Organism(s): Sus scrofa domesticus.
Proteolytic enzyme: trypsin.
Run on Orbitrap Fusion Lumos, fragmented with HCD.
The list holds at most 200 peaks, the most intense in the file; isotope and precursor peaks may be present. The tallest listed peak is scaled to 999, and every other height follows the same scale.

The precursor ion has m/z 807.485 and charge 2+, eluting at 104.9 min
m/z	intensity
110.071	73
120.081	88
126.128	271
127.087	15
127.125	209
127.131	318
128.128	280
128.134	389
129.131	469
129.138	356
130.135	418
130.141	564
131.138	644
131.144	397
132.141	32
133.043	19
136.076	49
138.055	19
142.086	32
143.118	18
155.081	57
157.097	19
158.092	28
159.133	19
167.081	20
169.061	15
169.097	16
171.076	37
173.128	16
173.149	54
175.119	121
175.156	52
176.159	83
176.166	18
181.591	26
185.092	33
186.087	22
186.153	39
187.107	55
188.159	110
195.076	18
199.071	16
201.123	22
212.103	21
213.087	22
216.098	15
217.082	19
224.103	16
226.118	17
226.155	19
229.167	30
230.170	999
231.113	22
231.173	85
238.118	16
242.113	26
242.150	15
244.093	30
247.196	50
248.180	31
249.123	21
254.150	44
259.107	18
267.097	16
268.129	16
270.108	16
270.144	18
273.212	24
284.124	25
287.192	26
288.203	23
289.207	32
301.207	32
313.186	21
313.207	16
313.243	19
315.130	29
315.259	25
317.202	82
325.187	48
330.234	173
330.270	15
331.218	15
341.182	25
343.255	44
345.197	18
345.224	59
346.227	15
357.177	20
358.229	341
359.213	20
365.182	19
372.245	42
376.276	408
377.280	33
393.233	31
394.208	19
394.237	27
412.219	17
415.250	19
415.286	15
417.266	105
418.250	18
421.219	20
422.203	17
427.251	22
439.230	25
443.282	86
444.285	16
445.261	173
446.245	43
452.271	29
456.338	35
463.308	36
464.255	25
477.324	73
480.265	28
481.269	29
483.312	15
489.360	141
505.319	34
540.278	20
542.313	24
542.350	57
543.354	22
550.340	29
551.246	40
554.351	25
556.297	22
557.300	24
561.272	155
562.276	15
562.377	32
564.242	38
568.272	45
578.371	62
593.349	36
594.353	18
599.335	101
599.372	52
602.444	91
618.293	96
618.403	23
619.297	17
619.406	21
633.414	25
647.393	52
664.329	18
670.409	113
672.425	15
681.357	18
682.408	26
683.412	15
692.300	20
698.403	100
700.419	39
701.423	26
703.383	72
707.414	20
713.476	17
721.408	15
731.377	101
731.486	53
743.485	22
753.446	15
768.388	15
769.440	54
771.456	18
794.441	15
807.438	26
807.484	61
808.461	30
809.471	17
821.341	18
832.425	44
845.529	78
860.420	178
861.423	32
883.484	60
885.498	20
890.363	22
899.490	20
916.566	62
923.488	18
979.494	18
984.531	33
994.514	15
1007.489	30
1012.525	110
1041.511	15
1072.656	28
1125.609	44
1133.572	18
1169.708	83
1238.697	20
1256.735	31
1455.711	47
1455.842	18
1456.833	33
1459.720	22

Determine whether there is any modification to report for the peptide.
Yes: a TMT 6/10/11-plex tag on the N-terminus and a TMT 6/10/11-plex tag on K11.

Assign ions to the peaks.
376.28 is y1, 489.36 is y2, 602.44 is y3, 731.49 is y4, 845.53 is y5, 916.57 is y6, 1072.66 is y8, 1169.71 is y9, 1256.74 is y10, 358.23 is b1, 445.26 is b2, 542.31 is b3, 599.34 is b4, 698.40 is b5, 769.44 is b6, 883.48 is b7, 1012.53 is b8, 1125.61 is b9, 1238.70 is b10, 713.48 is y4-H2O, 427.25 is b2-H2O, 994.51 is b8-H2O, 330.23 is a1, 417.27 is a2, 670.41 is a5, 984.53 is a8, 807.48 is parent^2+, 224.10 is SPG-H2O internal, 242.11 is SPG internal, 254.15 is PGV internal, 315.13 is ANE internal, 325.19 is PGVA internal, 341.18 is SPGV internal, 357.18 is NEL internal, 439.23 is PGVAN internal, 568.27 is PGVANE internal, 230.17 is intact tag, 126.13 is reporter ion, 127.13 is reporter ion, 127.13 is reporter ion, 128.13 is reporter ion, 128.13 is reporter ion, 129.13 is reporter ion, 129.14 is reporter ion, 130.14 is reporter ion, 130.14 is reporter ion, 131.14 is reporter ion, 131.14 is reporter ion, 132.14 is reporter ion iso1, 231.17 is intact tag iso1, 377.28 is y1 iso1

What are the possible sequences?
(+229.16)-QSPGVANELLK(+229.16)
How sure: near certain

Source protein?
Neuroblastoma-amplified sequence (A0A480W032), residues 945 to 955; it is shared, with other genes numbering 44.

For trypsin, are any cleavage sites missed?
Count: 0.

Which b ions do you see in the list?
b1, b2, b3, b4, b5, b6, b7, b8, b9 and b10.